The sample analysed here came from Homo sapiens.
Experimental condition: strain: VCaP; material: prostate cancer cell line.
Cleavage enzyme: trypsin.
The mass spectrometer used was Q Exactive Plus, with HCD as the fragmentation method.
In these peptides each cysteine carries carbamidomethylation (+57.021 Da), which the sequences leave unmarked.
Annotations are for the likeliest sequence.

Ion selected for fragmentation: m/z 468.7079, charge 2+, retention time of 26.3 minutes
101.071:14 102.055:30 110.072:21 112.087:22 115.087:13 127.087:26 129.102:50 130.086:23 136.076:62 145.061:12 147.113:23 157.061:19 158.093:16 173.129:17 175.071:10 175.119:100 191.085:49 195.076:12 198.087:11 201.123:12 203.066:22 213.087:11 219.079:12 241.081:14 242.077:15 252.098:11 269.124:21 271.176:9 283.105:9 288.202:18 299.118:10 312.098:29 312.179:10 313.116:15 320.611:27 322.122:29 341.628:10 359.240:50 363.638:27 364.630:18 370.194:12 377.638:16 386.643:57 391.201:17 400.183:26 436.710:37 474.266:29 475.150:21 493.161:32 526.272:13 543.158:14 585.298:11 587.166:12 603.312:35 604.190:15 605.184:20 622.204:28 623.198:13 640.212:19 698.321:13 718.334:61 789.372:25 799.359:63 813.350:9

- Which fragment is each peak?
  y1: 175.119
y2: 288.202
y3: 359.240
y4: 474.266
y5: 603.312
y6: 718.334
y7: 789.372
b2: 219.079
y1-NH3: 158.093
y2-NH3: 271.176
y5-H2O: 585.298
a2: 191.085
p-CH4SO++: 436.710
imm(E): 102.055
imm(R-NH3): 112.087

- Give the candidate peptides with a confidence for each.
  M[Oxidation]ADEDALR
Confidence: 0.99